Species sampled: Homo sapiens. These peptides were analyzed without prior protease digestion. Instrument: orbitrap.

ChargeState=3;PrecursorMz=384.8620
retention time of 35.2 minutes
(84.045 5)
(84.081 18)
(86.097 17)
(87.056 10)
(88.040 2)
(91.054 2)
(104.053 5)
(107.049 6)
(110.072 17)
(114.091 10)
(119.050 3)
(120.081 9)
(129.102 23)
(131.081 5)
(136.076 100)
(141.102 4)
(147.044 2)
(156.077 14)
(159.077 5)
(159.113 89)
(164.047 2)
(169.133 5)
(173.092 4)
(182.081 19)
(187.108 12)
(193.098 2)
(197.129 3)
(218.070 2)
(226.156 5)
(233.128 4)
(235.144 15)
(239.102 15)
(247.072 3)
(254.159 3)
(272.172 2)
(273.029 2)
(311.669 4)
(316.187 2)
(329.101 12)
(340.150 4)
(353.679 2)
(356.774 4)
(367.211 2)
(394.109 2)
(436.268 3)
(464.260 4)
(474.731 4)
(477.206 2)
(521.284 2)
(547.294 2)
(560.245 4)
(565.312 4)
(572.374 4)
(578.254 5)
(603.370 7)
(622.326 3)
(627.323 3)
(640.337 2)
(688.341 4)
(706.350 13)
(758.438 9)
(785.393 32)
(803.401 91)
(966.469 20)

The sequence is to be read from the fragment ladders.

Precursor (3+) at m/z 384.8620: neutral mass 1151.564 Da.

y series, read from the C-terminus, starting from water plus a proton (19.018):
y1 182.081: +163.063 = Y
y2 239.102: +57.021 = G
y3 340.150: +101.048 = T
y4 477.206: +137.056 = H
y5 578.254: +101.048 = T
y6 706.350: +128.096 = K
y7 803.401: +97.051 = P
y8 966.469: +163.068 = Y
Going from the last y ion to the whole peptide (MH+): 186.10 = a gap that fits S + V (order open)

That gives <186.10>YPKTHTGY; these steps do not settle the rest.

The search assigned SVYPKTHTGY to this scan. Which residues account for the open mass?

The gap of 186.10 is SV, calculated 186.100.
The whole peptide comes to 1151.561 Da, against 1151.564 measured.

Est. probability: 0.99
Peak identities: 182.081: y1; 239.102: y2; 340.150: y3; 477.206: y4; 578.254: y5; 706.350: y6; 353.679: y6++; 803.401: y7; 966.469: y8; 187.108: b2; 560.245: y5-H2O; 688.341: y6-H2O; 785.393: y7-H2O; 474.731: y8-H2O++; 159.113: a2; 131.081: int. TG-CO; 159.077: int. TG; 226.156: int. PK; 464.260: int. PKTH; 565.312: int. PKTHT; 622.326: int. PKTHTG; 84.081: immonium K-NH3; 110.072: immonium H; 136.076: immonium Y